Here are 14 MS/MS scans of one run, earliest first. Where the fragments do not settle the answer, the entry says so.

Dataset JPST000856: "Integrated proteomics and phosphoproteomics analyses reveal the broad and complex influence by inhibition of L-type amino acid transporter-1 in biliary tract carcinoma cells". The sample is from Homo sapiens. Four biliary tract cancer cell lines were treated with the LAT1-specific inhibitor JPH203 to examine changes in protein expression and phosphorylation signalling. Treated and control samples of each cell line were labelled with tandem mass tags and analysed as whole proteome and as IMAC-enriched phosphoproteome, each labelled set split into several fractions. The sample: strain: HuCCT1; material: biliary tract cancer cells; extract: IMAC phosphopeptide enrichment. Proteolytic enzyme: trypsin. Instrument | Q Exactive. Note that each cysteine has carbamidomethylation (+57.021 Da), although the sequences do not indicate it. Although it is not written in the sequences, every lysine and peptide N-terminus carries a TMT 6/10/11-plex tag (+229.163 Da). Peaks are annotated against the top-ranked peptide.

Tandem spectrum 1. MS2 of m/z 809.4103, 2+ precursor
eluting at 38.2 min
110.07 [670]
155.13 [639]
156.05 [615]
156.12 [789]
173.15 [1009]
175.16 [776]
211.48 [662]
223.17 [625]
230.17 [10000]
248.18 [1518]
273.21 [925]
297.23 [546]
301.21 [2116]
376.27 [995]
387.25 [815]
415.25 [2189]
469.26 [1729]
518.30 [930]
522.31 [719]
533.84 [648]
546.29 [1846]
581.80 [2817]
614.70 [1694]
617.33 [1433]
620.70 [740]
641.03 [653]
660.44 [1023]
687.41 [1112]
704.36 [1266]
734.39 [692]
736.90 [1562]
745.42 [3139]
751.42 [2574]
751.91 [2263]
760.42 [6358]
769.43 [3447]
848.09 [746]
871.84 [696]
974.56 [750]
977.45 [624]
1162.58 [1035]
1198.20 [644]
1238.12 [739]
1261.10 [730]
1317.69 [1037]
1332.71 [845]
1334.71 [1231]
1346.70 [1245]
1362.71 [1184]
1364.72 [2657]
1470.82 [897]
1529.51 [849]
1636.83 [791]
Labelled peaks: 376.27 y1, 660.44 y3, 301.21 b1, 415.25 b2, 546.29 b3, 617.33 b4, 704.36 b5, 974.56 y7-H3PO4, 273.21 a1, 387.25 a2, 518.30 a3, 760.42 precursor-H3PO4^2, 230.17 tag ion
Putative peptide: ANMASS(ph)SQRK (tentative); else ANMASSS(ph)QRK (tentative)
The site of the modification is ambiguous.

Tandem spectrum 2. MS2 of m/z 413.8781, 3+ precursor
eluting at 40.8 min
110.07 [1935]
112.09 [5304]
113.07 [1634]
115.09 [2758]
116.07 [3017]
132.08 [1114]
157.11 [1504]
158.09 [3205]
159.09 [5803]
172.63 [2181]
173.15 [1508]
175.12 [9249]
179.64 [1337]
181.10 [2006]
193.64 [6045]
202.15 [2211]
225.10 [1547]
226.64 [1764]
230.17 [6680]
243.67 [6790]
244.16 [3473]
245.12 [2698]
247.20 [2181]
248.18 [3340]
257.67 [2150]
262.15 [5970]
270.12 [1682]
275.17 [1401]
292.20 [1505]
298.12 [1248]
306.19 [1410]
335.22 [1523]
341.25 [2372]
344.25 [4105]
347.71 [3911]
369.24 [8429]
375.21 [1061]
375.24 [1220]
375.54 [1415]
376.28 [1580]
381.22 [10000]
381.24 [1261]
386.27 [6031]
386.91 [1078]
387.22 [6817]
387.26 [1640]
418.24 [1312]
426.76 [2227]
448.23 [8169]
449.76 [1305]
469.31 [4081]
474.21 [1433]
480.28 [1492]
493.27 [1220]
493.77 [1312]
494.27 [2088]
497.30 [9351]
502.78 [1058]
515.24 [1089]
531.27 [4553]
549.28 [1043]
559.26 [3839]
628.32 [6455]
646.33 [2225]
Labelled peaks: 175.12 y1, 262.15 y2, 448.23 y3, 386.27 b1, 193.64 b1^2, 257.67 b2^2, 306.19 b3^2, 157.11 y1-H2O, 158.09 y1-NH3, 245.12 y2-NH3, 531.27 y4-H3PO4, 628.32 y5-H3PO4, 497.30 b2-NH3, 347.71 b4-H3PO4^2, 381.22 precursor-H3PO4^3, 112.09 imm(R-NH3), 159.09 imm(W), 230.17 tag ion
Putative peptide: RQPT(ph)WSR (confident)

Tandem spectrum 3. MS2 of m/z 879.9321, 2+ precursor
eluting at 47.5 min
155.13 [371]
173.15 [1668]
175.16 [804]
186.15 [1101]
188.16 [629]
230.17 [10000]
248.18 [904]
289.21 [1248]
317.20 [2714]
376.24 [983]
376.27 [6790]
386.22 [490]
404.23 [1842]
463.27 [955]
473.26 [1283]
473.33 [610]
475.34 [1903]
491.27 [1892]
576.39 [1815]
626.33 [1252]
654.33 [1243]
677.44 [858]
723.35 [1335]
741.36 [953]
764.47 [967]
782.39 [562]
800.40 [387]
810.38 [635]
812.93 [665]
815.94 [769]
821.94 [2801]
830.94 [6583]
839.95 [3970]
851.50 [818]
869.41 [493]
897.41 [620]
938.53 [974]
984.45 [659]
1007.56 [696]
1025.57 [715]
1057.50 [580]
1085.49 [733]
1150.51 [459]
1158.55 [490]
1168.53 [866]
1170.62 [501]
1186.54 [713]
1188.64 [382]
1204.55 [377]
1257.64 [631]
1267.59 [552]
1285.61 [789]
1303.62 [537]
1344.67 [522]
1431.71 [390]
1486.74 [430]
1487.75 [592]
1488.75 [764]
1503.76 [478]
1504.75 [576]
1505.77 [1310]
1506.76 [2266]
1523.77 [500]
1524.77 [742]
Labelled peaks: 376.27 y1, 475.34 y2, 576.39 y3, 677.44 y4, 764.47 y5, 851.50 y6, 938.53 y7, 317.20 b1, 404.23 b2, 491.27 b3, 654.33 b4, 1007.56 y8-H3PO4, 1170.62 y9-H3PO4, 1344.67 y11-H3PO4, 386.22 b2-H2O, 473.26 b3-H2O, 723.35 b5-H3PO4, 810.38 b6-H3PO4, 897.41 b7-H3PO4, 984.45 b8-H3PO4, 1085.49 b9-H3PO4, 1186.54 b10-H3PO4, 1285.61 b11-H3PO4, 289.21 a1, 376.24 a2, 463.27 a3, 626.33 a4, 830.94 precursor-H3PO4^2, 230.17 tag ion
Putative peptide: SSSYS(ph)SSSTTVK (leaning); else SSSYSS(ph)SSTTVK (doubtful)
The site of the modification is ambiguous.

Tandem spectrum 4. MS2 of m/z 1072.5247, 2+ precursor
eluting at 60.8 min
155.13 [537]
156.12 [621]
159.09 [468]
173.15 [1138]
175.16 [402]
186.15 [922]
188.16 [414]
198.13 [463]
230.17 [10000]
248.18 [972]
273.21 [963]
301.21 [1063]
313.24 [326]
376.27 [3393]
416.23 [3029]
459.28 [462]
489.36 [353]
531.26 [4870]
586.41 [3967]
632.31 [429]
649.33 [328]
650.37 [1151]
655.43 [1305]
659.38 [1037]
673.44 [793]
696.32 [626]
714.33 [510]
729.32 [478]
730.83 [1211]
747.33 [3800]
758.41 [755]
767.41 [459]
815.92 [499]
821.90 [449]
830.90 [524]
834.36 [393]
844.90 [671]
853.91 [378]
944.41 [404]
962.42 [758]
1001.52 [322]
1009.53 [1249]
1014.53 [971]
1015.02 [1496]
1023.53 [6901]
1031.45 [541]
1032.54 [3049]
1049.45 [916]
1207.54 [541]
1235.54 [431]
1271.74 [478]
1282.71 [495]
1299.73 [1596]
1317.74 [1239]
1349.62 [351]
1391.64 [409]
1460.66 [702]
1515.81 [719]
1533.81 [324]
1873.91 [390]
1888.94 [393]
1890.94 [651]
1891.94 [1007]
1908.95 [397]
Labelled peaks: 376.27 y1, 489.36 y2, 586.41 y3, 301.21 b1, 416.23 b2, 531.26 b3, 632.31 b4, 747.33 b5, 834.36 b6, 962.42 b7, 1049.45 b8, 1235.54 b9, 1391.64 b10, 696.32 b10^2, 655.43 y4-H3PO4, 1299.73 y9-H3PO4, 650.37 y9-H3PO4^2, 1515.81 y11-H3PO4, 758.41 y11-H3PO4^2, 815.92 y12-H3PO4^2, 729.32 b5-H2O, 944.41 b7-H2O, 1031.45 b8-H2O, 1460.66 b11-H3PO4, 730.83 b11-H3PO4^2, 273.21 a1, 1207.54 a9, 1023.53 precursor-H3PO4^2, 159.09 imm(W), 230.17 tag ion
Putative peptide: ADDTDSQSWRS(ph)PLK (confident)

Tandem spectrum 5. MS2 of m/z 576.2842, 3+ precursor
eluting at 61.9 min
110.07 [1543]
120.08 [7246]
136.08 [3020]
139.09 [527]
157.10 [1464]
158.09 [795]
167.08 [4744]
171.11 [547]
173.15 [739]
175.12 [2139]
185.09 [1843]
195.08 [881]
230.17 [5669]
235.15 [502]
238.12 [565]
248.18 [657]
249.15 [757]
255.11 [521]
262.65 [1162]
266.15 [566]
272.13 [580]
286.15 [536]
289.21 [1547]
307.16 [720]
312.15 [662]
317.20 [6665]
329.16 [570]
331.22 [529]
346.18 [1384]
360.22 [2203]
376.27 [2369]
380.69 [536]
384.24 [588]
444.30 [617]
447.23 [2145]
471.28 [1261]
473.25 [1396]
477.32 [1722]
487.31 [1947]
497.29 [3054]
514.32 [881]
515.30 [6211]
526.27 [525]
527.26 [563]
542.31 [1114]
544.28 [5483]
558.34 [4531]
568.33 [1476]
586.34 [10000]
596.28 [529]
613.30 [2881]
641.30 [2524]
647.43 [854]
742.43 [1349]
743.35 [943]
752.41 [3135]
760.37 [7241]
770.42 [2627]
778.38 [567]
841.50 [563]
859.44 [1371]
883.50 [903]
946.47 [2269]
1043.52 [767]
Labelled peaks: 175.12 y1, 346.18 y3, 447.23 y4, 544.28 y5, 317.20 b1, 515.30 b3, 586.34 b4, 770.42 b6, 158.09 y1-NH3, 272.13 y2-NH3, 329.16 y3-NH3, 526.27 y5-H2O, 527.26 y5-NH3, 613.30 y6-H3PO4, 307.16 y6-H3PO4^2, 760.37 y7-H3PO4, 380.69 y7-H3PO4^2, 859.44 y8-H3PO4, 946.47 y9-H3PO4, 1043.52 y10-H3PO4, 497.29 b3-H2O, 568.33 b4-H2O, 752.41 b6-H2O, 289.21 a1, 487.31 a3, 558.34 a4, 742.43 a6, 157.10 internal PS-CO, 167.08 internal PS-H2O, 185.09 internal PS, 120.08 imm(F), 230.17 tag ion
Putative peptide: SPTAPSVFS(ph)PTGNR (confident)

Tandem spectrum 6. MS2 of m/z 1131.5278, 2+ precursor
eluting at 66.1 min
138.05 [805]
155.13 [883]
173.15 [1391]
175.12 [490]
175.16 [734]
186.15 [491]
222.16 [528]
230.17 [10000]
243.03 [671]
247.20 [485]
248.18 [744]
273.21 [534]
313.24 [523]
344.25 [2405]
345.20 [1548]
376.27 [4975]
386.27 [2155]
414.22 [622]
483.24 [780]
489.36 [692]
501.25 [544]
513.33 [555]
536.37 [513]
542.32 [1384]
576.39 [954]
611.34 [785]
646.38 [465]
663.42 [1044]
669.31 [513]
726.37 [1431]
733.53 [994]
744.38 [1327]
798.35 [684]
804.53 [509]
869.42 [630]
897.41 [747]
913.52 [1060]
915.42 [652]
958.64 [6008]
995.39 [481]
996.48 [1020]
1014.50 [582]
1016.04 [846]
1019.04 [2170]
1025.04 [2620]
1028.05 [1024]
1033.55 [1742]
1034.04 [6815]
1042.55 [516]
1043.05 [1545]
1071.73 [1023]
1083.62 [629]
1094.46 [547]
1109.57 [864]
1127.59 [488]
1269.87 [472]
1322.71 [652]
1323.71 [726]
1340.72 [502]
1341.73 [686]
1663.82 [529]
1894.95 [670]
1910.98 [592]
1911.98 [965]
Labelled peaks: 376.27 y1, 489.36 y2, 576.39 y3, 663.42 y4, 913.52 y6, 1083.62 y8, 542.32 y8^2, 1340.72 y10, 386.27 b1, 1322.71 y10-H2O, 1323.71 y10-NH3, 230.17 tag ion, 1341.73 y10 isotope
Putative peptide: RSS(ph)S(ph)DEQGLSYSSLK (doubtful); else RS(ph)SS(ph)DEQGLSYSSLK (doubtful); else RSS(ph)SDEQGLS(ph)YSSLK (doubtful); else RS(ph)S(ph)SDEQGLSYSSLK (doubtful)
The site of the modification is ambiguous.

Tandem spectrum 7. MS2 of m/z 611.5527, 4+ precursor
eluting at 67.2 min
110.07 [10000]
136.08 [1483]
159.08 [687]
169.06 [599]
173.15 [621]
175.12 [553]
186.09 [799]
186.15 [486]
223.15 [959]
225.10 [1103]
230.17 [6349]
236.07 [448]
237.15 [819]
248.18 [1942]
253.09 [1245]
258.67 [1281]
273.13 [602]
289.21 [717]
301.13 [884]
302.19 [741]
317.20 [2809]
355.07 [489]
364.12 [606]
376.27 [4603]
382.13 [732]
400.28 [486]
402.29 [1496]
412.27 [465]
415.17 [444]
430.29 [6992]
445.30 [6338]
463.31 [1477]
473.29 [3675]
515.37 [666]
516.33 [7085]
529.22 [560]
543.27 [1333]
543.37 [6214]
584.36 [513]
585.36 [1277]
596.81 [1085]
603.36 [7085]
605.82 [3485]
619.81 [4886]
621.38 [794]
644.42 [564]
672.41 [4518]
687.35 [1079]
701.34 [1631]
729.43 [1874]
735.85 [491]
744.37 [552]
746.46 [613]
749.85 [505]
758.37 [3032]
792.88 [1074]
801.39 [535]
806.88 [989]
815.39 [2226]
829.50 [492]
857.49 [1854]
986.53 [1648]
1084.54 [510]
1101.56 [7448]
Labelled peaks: 376.27 y1, 543.27 y2, 701.34 y4, 317.20 b1, 430.29 b2, 543.37 b3, 672.41 b4, 729.43 b5, 857.49 b6, 986.53 b7, 1101.56 b8, 619.81 b9^2, 758.37 b11^2, 815.39 b12^2, 445.30 y2-H3PO4, 223.15 y2-H3PO4^2, 516.33 y3-H3PO4, 258.67 y3-H3PO4^2, 603.36 y4-H3PO4, 302.19 y4-H3PO4^2, 412.27 b2-H2O, 1084.54 b8-NH3, 749.85 b11-NH3^2, 806.88 b12-NH3^2, 289.21 a1, 402.29 a2, 515.37 a3, 644.42 a4, 829.50 a6, 159.08 internal SA, 186.09 internal GQ, 225.10 internal DH-CO, 253.09 internal DH, 273.13 internal HY-CO, 301.13 internal HY, 364.12 internal EDH-H2O, 382.13 internal EDH, 415.17 internal HYN, 529.22 internal HYNN, 110.07 imm(H), 136.08 imm(Y), 230.17 tag ion
Putative peptide: SLLEGQEDHYNNLSAS(ph)K (confident)

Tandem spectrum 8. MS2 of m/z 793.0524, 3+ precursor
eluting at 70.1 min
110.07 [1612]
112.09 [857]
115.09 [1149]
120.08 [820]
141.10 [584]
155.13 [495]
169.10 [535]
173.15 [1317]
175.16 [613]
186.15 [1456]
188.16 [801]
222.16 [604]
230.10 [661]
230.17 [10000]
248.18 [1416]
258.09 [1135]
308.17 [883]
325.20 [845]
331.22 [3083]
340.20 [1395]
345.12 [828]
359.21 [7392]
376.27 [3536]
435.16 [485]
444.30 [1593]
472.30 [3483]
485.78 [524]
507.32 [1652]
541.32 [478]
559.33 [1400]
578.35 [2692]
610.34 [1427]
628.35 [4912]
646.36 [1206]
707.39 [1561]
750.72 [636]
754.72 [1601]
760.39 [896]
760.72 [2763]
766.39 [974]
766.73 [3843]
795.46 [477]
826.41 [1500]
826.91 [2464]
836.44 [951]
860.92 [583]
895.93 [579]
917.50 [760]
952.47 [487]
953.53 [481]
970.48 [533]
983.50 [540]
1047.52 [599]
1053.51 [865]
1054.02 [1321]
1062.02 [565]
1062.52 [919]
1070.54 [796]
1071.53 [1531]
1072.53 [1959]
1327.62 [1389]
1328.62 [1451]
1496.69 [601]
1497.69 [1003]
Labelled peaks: 376.27 y1, 507.32 y2, 578.35 y3, 707.39 y4, 836.44 y5, 983.50 y6, 1070.54 y7, 1327.62 y9, 826.41 y12^2, 359.21 b1, 472.30 b2, 559.33 b3, 1053.51 y7-NH3, 860.92 y13-H3PO4^2, 541.32 b3-H2O, 628.35 b4-H3PO4, 331.22 a1, 444.30 a2, 760.39 precursor-H3PO4^3, 141.10 internal PA-CO, 169.10 internal PA, 230.10 internal PC-CO, 258.09 internal PC, 325.20 internal PAR, 345.12 internal PCS, 112.09 imm(R-NH3), 120.08 imm(F), 230.17 tag ion, 826.91 y12^2 isotope, 1328.62 y9 isotope
Putative peptide: EISS(ph)PARPCSFEEAMK (leaning); else EISSPARPCS(ph)FEEAMK (doubtful)
The site of the modification is ambiguous.

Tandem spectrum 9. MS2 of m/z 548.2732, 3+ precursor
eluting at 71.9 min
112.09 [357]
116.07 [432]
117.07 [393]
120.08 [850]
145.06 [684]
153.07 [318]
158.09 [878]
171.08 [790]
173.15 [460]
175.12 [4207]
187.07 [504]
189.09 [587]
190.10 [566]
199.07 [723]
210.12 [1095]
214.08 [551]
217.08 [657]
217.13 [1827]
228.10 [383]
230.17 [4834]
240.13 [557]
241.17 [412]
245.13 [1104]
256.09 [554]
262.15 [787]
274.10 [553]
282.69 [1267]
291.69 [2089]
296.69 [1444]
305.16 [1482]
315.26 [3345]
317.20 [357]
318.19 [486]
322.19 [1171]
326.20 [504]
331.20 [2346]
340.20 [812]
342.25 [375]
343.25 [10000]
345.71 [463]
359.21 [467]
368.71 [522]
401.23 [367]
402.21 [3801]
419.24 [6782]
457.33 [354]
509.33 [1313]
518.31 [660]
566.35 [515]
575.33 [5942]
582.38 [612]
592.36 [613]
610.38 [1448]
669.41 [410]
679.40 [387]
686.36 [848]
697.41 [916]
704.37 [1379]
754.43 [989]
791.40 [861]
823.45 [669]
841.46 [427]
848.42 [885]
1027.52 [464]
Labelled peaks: 175.12 y1, 322.19 y2, 419.24 y3, 210.12 y3^2, 518.31 y4, 575.33 y5, 704.37 y6, 791.40 y7, 848.42 y8, 343.25 b1, 158.09 y1-NH3, 305.16 y2-NH3, 401.23 y3-H2O, 402.21 y3-NH3, 686.36 y6-H2O, 509.33 b3-H3PO4, 610.38 b4-H3PO4, 697.41 b5-H3PO4, 754.43 b6-H3PO4, 841.46 b7-H3PO4, 1027.52 b9-H3PO4, 315.26 a1, 117.07 internal SG-CO, 145.06 internal SG, 171.08 internal TS-H2O, 187.07 internal EG, 189.09 internal TS, 199.07 internal SE-H2O, 217.08 internal SE, 217.13 internal PF-CO, 245.13 internal PF, 256.09 internal GSE-H2O, 274.10 internal GSE, 112.09 imm(R-NH3), 120.08 imm(F), 230.17 tag ion
Putative peptide: LPS(ph)TSGSEGVPFR (leaning); else LPST(ph)SGSEGVPFR (doubtful); else LPSTS(ph)GSEGVPFR (doubtful)
The site of the modification is ambiguous.

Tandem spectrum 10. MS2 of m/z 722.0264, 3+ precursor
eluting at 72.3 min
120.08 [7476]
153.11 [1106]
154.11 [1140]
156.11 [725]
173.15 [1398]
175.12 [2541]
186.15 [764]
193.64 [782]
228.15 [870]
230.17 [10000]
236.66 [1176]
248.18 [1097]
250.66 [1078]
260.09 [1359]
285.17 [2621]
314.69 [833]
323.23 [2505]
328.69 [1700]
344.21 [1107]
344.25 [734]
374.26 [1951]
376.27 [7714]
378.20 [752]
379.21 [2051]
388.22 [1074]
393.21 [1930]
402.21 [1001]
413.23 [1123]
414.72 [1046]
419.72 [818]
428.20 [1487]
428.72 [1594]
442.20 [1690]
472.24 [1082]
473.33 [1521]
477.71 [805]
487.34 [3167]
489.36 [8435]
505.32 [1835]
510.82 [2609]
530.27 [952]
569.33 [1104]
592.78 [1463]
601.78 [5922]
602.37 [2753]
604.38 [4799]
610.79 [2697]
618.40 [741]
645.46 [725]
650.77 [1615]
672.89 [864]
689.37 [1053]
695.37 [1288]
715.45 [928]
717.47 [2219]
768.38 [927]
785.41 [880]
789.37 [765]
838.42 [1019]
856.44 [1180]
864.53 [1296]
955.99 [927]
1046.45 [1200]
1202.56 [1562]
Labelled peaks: 376.27 y1, 489.36 y2, 604.38 y3, 717.47 y4, 864.53 y5, 193.64 b1^2, 250.66 b2^2, 442.20 b5^2, 477.71 b6^2, 650.77 b10^2, 569.33 b3-H3PO4, 285.17 b3-H3PO4^2, 328.69 b4-H3PO4^2, 785.41 b5-H3PO4, 393.21 b5-H3PO4^2, 856.44 b6-H3PO4, 428.72 b6-H3PO4^2, 472.24 b7-H3PO4^2, 1202.56 b10-H3PO4, 601.78 b10-H3PO4^2, 789.37 b13-H3PO4^2, 689.37 precursor-H3PO4^3, 260.09 internal SGD, 120.08 imm(F), 230.17 tag ion
Putative peptide: RNS(ph)SEASSGDFLDLK (confident)

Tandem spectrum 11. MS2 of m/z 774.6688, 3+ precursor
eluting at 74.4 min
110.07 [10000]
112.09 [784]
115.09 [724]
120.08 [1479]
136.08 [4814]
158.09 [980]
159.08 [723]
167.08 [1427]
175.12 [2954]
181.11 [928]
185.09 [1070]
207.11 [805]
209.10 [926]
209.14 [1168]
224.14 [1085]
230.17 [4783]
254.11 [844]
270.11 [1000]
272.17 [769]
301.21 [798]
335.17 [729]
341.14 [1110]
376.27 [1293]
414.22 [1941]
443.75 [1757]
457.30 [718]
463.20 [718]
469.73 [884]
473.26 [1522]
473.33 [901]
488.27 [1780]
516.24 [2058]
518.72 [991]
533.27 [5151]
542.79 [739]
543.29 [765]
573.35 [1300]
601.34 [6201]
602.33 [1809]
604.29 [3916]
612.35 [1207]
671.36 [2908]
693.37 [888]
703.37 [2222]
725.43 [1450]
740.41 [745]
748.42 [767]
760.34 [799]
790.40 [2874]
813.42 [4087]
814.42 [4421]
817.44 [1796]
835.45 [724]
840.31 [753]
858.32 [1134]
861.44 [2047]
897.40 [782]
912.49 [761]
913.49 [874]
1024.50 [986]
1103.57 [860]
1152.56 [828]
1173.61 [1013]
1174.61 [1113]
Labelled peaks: 175.12 y1, 533.27 y5, 703.37 y7, 790.40 y8, 861.44 y9, 1024.50 y10, 1152.56 y12, 158.09 y1-NH3, 516.24 y5-NH3, 473.26 b3-H3PO4, 604.29 b4-H3PO4, 858.32 b6-H3PO4, 112.09 imm(R-NH3), 136.08 imm(Y), 230.17 tag ion
Putative peptide: SSS(ph)MSS(ph)LTGAYASGIPSSSR (doubtful); else SSS(ph)MS(ph)SLTGAYASGIPSSSR (doubtful); else SS(ph)SMSS(ph)LTGAYASGIPSSSR (doubtful); else SS(ph)SMS(ph)SLTGAYASGIPSSSR (doubtful)
The site of the modification is ambiguous.

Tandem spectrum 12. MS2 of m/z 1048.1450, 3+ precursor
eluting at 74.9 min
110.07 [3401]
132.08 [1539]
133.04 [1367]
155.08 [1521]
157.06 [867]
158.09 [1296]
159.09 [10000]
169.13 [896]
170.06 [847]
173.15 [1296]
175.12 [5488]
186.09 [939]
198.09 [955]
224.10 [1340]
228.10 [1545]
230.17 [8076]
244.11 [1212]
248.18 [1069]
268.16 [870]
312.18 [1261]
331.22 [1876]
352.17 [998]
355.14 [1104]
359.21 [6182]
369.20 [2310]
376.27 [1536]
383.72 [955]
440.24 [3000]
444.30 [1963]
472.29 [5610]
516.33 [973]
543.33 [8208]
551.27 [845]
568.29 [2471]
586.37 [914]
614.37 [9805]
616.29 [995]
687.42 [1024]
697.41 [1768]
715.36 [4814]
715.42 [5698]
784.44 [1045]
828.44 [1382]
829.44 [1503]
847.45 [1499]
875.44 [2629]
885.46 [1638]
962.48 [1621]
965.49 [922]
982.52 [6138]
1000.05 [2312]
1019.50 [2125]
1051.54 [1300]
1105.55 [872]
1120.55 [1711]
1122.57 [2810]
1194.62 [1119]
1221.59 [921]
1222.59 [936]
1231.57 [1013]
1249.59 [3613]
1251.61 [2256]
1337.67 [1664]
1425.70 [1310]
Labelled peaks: 175.12 y1, 312.18 y2, 369.20 y3, 440.24 y4, 568.29 y5, 715.36 y6, 828.44 y7, 885.46 y8, 982.52 y9, 359.21 b1, 472.29 b2, 543.33 b3, 614.37 b4, 715.42 b5, 875.44 b6, 962.48 b7, 1019.50 b8, 1120.55 b9, 1249.59 b10, 158.09 y1-NH3, 352.17 y3-NH3, 551.27 y5-NH3, 965.49 y9-NH3, 1051.54 y10-H3PO4, 1122.57 y11-H3PO4, 1337.67 y14-H3PO4, 697.41 b5-H2O, 1231.57 b10-H2O, 331.22 a1, 444.30 a2, 586.37 a4, 687.42 a5, 847.45 a6, 1221.59 a10, 155.08 internal PG, 186.09 internal GQ, 244.11 internal WG, 268.16 internal PGL, 110.07 imm(H), 133.04 imm(C(cam)), 159.09 imm(W), 230.17 tag ion, 1222.59 a10 isotope
Putative peptide: EIAATCSGTEWGQSSGAAS(ph)PGLFQAGHR (confident)

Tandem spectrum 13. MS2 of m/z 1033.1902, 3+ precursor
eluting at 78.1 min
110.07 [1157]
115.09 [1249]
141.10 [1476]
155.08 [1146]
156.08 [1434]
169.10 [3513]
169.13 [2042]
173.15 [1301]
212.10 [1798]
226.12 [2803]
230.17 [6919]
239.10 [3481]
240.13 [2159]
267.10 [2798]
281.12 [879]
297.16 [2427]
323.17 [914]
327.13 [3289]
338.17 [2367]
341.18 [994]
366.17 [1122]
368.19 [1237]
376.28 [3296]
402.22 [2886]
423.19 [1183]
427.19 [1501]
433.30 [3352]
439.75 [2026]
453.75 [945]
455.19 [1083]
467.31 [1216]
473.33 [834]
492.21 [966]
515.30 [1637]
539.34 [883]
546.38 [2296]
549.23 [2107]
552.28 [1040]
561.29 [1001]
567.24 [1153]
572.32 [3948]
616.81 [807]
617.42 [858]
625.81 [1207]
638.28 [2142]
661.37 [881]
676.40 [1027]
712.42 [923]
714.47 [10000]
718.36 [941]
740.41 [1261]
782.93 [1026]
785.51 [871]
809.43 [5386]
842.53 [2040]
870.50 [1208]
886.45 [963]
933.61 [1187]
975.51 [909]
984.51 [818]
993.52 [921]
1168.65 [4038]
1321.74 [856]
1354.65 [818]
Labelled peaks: 376.28 y1, 433.30 y2, 546.38 y3, 617.42 y4, 714.47 y5, 785.51 y6, 842.53 y7, 1168.65 y11, 402.22 b2, 515.30 b3, 572.32 b4, 740.41 b6, 809.43 b7-H3PO4, 993.52 b9-H3PO4, 712.42 a6, 212.10 internal PGG, 226.12 internal GPA, 240.13 internal APA, 297.16 internal GAPA, 327.13 internal PGGD, 455.19 internal PGGDGA, 230.17 tag ion
Putative peptide: GDLGPAS(ph)PSQELGSQPVPGGDGAPALGK (confident)

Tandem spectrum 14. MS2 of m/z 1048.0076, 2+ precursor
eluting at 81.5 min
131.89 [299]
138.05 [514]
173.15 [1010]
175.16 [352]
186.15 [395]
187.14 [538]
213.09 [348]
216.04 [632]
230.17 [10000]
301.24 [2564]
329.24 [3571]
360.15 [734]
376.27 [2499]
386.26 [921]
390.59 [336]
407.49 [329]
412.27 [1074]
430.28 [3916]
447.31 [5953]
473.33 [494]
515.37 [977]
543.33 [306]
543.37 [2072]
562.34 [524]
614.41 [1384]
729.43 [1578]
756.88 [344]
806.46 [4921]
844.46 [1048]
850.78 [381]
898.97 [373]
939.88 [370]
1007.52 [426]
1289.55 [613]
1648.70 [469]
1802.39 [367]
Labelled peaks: 376.27 y1, 447.31 y2, 562.34 y3, 806.46 y5, 329.24 b1, 430.28 b2, 543.37 b3, 614.41 b4, 729.43 b5, 844.46 b6, 1007.52 b7, 1289.55 b9, 1648.70 b12, 412.27 b2-H2O, 301.24 a1, 515.37 a3, 213.09 internal DP, 360.15 internal DPF, 230.17 tag ion
Putative peptide: VTIADDYS(ph)DPFDAK (leaning); else VTIADDY(ph)SDPFDAK (doubtful)
The site of the modification is ambiguous.